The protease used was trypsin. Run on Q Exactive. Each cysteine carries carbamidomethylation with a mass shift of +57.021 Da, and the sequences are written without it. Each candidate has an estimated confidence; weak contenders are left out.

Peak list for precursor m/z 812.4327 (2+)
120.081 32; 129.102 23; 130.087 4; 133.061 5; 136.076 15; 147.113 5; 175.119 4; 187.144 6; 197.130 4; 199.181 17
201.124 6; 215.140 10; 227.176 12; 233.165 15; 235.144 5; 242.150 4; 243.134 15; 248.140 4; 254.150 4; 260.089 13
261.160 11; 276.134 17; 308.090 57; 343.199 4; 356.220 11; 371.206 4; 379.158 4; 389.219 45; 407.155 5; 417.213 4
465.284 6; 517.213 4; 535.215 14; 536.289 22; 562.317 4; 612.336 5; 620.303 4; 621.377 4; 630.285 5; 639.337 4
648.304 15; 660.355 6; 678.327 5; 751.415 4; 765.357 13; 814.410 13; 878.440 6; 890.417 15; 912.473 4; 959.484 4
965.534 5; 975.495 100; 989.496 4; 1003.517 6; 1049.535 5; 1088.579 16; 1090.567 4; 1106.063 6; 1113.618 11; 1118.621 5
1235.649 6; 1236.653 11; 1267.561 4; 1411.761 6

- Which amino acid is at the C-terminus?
  That is lysine (K).

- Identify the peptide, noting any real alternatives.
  {"FIQFLPLSSNICGK": "high"}

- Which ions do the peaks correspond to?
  [(120.081, "immonium F"), (129.102, "y1-H2O"), (130.087, "y1-NH3"), (147.113, "y1"), (233.165, "a2"), (261.160, "b2"), (371.206, "b3-H2O"), (389.219, "b3"), (536.289, "b4"), (612.336, "internal-PLSSNI"), (678.327, "y6"), (765.357, "y7"), (878.440, "y8"), (975.495, "y9"), (1088.579, "y10"), (1235.649, "y11")]